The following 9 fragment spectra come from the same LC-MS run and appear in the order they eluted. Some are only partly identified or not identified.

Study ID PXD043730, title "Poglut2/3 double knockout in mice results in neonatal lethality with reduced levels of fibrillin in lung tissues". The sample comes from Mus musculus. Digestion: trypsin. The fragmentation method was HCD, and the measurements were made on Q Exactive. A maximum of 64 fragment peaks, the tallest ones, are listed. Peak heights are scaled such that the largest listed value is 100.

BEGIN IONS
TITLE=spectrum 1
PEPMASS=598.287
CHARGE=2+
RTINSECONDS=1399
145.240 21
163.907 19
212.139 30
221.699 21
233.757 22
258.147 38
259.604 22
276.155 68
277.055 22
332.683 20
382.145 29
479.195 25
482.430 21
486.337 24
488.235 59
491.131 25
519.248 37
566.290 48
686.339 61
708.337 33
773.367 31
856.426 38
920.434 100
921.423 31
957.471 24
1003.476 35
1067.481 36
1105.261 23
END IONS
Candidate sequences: {"KM(ox)FSPTPDEK": "firm, 99%"}
Calculated mass: 1194.5591 Da; Backbone bonds with an ion: 5 of 9; From protein: Carboxypeptidase Z (Cpz, Q8R4V4); Protein positions: 405-414; Neutral mass: 1194.559 Da
Peak identities:
b2-CH4SO: 212.14
y2-H2O: 258.15
y2: 276.16
internal M(ox)FS: 382.15
internal M(ox)FSP: 479.20
y4: 488.24
parent-CH4SO^2: 566.29
y6: 686.34
b6: 708.34
y7: 773.37
b8-CH4SO: 856.43
b8: 920.43
y9-CH4SO: 1003.48
y9: 1067.48

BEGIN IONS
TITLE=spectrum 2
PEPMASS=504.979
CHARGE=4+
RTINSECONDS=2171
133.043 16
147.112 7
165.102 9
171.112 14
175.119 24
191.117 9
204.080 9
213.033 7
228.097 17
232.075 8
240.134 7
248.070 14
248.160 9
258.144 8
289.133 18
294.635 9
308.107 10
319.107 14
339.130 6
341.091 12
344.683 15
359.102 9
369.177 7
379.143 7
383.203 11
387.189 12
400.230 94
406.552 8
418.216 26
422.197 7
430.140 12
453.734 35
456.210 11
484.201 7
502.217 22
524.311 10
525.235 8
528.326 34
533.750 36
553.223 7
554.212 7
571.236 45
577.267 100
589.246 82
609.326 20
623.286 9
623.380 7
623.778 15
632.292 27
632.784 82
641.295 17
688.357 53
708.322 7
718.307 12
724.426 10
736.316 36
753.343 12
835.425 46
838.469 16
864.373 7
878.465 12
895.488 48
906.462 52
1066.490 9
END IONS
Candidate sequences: {"KEEDSFQSC(cam)AFC(cam)KPQR": "firm, 99%"}
Calculated mass: 2015.8829 Da; Backbone bonds with an ion: 13 of 15; From protein: Gremlin-2 (Grem2, O88273); Protein positions: 112-127; Neutral mass: 2015.887 Da
Peak identities:
imm(C(cam)): 133.04
y1: 175.12
internal C(cam)A-CO: 204.08
internal C(cam)A: 232.08
b2-H2O: 240.13
internal SC(cam): 248.07
b2: 258.14
internal C(cam)K: 289.13
internal FC(cam): 308.11
internal SC(cam)A: 319.11
y5^2: 344.68
b3-H2O: 369.18
internal C(cam)AF: 379.14
y3-NH3: 383.20
b3: 387.19
y3: 400.23
y6^2: 418.22
y7^2: 453.73
b4-H2O: 484.20
b4: 502.22
y8-NH3^2: 525.24
y4: 528.33
y8^2: 533.75
b5-H2O: 571.24
y9^2: 577.27
b5: 589.25
y10-H2O^2: 632.29
y10-NH3^2: 632.78
y10^2: 641.30
y5: 688.36
a6: 708.32
b6-H2O: 718.31
b6: 736.32
y6: 835.43
b7: 864.37
y7: 906.46
y8: 1066.49

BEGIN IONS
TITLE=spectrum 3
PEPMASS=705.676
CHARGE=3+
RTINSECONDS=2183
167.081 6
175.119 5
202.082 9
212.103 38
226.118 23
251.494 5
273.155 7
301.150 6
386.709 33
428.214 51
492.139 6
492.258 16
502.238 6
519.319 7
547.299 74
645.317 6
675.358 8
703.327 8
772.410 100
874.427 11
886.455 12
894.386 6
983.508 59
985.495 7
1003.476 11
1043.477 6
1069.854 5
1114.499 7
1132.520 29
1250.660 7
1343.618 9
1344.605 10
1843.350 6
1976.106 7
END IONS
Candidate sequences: {"SGGVEKSTQEEPNPQPFQR": "firm, 99%"}
Calculated mass: 2114.0029 Da; Backbone bonds with an ion: 11 of 18; From protein: Coiled-coil domain-containing protein 80 (Ccdc80, Q8R2G6); Protein positions: 58-76; Neutral mass: 2114.006 Da
Peak identities:
y1: 175.12
b3: 202.08
internal PN: 212.10
internal PQ: 226.12
a4: 273.16
b4: 301.15
y6^2: 386.71
y8^2: 492.26
b10^2: 502.24
y4: 547.30
b7: 645.32
y5: 675.36
y6: 772.41
b9: 874.43
y7: 886.46
y8: 983.51
b10: 1003.48
b11-H2O: 1114.50
b11: 1132.52
b13: 1343.62

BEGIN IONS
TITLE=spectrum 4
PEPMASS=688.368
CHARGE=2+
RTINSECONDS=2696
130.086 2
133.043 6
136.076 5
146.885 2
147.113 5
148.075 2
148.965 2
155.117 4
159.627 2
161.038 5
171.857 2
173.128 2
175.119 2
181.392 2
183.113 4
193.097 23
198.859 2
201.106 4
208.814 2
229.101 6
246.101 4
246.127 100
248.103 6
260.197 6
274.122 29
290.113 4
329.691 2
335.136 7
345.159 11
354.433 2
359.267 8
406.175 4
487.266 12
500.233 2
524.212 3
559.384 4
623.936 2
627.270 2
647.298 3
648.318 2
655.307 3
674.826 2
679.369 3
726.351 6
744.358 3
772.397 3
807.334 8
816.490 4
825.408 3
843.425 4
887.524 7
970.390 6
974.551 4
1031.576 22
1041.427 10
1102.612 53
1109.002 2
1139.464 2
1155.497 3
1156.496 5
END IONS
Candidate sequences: {"C(cam)IAGSAQETVVLK": "firm, 99%"}
Calculated mass: 1374.7177 Da; Backbone bonds with an ion: 9 of 12; From protein: ADAMTS-like 3 (Adamtsl3, G3UXC7); Protein positions: 995-1007; Neutral mass: 1374.721 Da
Peak identities:
y1-NH3: 130.09
a1: 133.04
y1: 147.11
a2: 246.13
y2: 260.20
b2: 274.12
b3: 345.16
y3: 359.27
y5: 559.38
parent-H2O^2: 679.37
y7: 816.49
y8: 887.52
y9: 974.55
y10: 1031.58
y11: 1102.61

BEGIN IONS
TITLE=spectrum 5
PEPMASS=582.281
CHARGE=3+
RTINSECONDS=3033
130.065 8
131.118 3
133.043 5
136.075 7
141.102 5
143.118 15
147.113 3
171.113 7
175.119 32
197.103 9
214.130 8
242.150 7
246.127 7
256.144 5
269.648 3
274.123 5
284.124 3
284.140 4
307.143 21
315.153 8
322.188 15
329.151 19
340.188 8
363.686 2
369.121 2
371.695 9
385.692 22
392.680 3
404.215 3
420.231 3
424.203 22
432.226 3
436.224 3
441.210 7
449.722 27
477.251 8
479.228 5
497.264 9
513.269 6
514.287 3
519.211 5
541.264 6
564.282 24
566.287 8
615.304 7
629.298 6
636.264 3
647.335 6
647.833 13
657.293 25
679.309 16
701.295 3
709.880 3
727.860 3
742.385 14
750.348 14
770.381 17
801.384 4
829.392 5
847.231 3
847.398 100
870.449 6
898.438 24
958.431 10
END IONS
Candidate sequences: {"GRPWC(cam)LQPADSGLC(cam)K": "firm, 99%"}
Calculated mass: 1743.8185 Da; Backbone bonds with an ion: 12 of 14; From protein: Tissue factor pathway inhibitor (Tfpi, O54819); Protein positions: 221-235; Neutral mass: 1743.821 Da
Peak identities:
imm(C(cam)): 133.04
internal GL-CO: 143.12
y1: 147.11
internal GL: 171.11
b2-NH3: 197.10
b2: 214.13
internal LQ: 242.15
internal C(cam)L-CO: 246.13
internal PW-CO: 256.14
internal C(cam)L: 274.12
internal PAD: 284.12
internal PW: 284.14
y2: 307.14
b5^2: 329.15
b6^2: 385.69
y3: 420.23
y8^2: 424.20
b7-NH3^2: 441.21
b7^2: 449.72
y4: 477.25
y9-H2O^2: 479.23
b4: 497.26
internal PADSGL: 541.26
y5: 564.28
a5: 629.30
b5: 657.29
y6: 679.31
a6: 742.39
y7: 750.35
b6: 770.38
y8-H2O: 829.39
y8: 847.40
b7: 898.44
y9-NH3: 958.43

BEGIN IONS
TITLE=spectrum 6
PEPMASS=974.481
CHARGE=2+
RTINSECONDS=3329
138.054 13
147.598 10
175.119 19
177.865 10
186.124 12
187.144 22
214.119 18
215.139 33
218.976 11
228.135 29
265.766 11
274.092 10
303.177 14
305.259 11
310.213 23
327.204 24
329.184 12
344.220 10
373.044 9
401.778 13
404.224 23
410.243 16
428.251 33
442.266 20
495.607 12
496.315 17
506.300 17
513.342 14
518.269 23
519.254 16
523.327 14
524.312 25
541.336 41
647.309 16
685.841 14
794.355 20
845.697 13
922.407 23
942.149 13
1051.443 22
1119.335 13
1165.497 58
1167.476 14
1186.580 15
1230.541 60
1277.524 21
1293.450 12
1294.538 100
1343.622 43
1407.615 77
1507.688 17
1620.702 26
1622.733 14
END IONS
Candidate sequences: {"LTLNVIENEQM(ox)ENTQR": "firm, 99%"}
Calculated mass: 1946.9368 Da; Backbone bonds with an ion: 14 of 15; From protein: Semaphorin-3D (Sema3d, Q8BH34); Protein positions: 679-694; Neutral mass: 1946.947 Da
Peak identities:
y1: 175.12
internal NV-CO: 186.12
a2: 187.14
internal NV: 214.12
b2: 215.14
internal LN: 228.14
y2: 303.18
b3-H2O: 310.21
internal LNV: 327.20
internal TLN: 329.18
y3: 404.22
internal TLNV: 428.25
b4: 442.27
a5: 513.34
y4: 518.27
b5-H2O: 523.33
b5-NH3: 524.31
b5: 541.34
y5: 647.31
y6: 794.36
y7: 922.41
y8: 1051.44
y9: 1165.50
y10-CH4SO: 1230.54
y10-NH3: 1277.52
y10: 1294.54
y11-CH4SO: 1343.62
y11: 1407.62
y13: 1620.70

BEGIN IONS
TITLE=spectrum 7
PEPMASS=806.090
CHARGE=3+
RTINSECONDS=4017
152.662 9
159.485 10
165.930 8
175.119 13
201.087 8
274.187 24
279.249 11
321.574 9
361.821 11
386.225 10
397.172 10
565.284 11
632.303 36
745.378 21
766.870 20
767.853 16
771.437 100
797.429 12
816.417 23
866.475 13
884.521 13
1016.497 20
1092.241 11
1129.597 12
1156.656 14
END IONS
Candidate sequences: {"RYPATGANGQLMSNALPSGLELR": "tentative, 60%"}
Neutral mass: 2415.248 Da
Peak identities:
y1: 175.12
y7^2: 386.23
b11^2: 565.28
b15^2: 766.87
y7: 771.44
y8: 884.52
b10: 1016.50
b11: 1129.60

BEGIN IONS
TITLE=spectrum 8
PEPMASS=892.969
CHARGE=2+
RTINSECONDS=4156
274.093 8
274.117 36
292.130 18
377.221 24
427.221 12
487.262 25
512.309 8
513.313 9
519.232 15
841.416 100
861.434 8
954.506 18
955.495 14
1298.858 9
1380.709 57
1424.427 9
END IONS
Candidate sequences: {"FSGLPDTLLPQEPSQR": "good, 90%"}
Calculated mass: 1783.9105 Da; Backbone bonds with an ion: 5 of 15; From protein: Adipolin (C1qtnf12, Q8R2Z0); Protein positions: 139-154; Neutral mass: 1783.923 Da
Peak identities:
b3-H2O: 274.12
b3: 292.13
internal LPDT: 427.22
y4: 487.26
y7: 841.42
y8: 954.51
y12: 1380.71

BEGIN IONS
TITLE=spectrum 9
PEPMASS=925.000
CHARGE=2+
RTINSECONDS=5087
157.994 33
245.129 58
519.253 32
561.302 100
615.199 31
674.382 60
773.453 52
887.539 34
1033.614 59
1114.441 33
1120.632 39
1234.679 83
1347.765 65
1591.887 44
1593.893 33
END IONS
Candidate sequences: {"EQPFINSFLVLPSTTR": "firm, 99%"}
Calculated mass: 1847.9781 Da; Backbone bonds with an ion: 8 of 15; From protein: Immunoglobulin superfamily member 10 (Igsf10, Q3V1M1); Protein positions: 1285-1300; Neutral mass: 1847.985 Da
Peak identities:
internal PF: 245.13
y5: 561.30
y6: 674.38
y7: 773.45
y9: 1033.61
y10: 1120.63
y11: 1234.68
y12: 1347.77
y14: 1591.89